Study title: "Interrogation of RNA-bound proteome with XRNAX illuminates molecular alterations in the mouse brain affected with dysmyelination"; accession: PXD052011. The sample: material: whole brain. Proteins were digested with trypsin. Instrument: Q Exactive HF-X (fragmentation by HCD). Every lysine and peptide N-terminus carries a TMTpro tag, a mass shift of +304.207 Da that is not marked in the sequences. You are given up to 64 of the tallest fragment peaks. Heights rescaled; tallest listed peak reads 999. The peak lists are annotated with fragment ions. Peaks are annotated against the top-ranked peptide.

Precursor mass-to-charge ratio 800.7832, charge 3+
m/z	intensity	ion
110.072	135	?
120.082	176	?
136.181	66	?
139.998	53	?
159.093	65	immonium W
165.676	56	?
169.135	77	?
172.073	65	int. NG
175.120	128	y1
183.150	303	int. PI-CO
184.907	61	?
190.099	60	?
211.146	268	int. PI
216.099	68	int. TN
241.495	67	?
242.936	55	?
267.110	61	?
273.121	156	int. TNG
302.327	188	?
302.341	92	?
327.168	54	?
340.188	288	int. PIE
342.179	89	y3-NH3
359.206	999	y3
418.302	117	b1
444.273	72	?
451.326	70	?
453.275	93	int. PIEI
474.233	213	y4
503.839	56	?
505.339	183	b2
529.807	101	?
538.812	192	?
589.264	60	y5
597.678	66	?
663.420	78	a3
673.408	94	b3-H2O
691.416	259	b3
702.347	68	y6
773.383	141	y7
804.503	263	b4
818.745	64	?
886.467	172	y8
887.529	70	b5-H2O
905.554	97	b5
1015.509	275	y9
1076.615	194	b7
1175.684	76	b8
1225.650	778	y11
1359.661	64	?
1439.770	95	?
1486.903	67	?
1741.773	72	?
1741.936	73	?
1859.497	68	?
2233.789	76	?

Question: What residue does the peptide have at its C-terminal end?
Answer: Arginine, symbol R.

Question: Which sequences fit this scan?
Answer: ISWLTNGVPIEIALDDPSR [99%]

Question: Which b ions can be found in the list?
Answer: b1, b2, b3, b4, b5, b7 and b8.

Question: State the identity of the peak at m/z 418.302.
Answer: That peak, m/z 418.302, is b1: the first residue (I), charge 1+.